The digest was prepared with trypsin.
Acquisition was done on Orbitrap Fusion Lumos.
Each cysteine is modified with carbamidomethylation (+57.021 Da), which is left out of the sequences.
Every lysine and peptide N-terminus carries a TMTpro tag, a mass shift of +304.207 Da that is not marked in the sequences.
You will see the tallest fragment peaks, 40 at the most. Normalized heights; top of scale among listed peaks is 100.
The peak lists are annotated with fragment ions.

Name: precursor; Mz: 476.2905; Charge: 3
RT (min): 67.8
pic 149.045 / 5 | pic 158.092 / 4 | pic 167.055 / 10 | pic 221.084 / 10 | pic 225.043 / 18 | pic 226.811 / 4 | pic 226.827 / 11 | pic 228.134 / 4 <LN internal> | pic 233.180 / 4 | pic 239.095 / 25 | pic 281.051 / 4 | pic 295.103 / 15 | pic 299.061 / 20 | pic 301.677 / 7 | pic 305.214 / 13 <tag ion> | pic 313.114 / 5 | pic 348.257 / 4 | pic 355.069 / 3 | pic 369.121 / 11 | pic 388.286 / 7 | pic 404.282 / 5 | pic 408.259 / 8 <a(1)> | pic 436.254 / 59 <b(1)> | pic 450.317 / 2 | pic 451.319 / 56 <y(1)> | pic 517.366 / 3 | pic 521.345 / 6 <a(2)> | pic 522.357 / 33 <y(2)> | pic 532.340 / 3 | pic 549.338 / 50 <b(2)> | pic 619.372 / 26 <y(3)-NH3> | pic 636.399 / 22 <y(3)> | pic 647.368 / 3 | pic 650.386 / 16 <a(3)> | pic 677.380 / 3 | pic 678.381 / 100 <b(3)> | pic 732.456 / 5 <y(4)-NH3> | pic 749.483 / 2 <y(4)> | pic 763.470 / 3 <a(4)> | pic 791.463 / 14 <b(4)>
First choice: MLELNAK
Reliability: secure, 99%
Alternative assignments: none
Mods: only the fixed ones | Error: -1.0 ppm | Matched intensity: 69% | Cleavages seen: 6 of 6 | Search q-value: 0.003 | Neutral mass: 1425.850 Da | Order taken from the database: none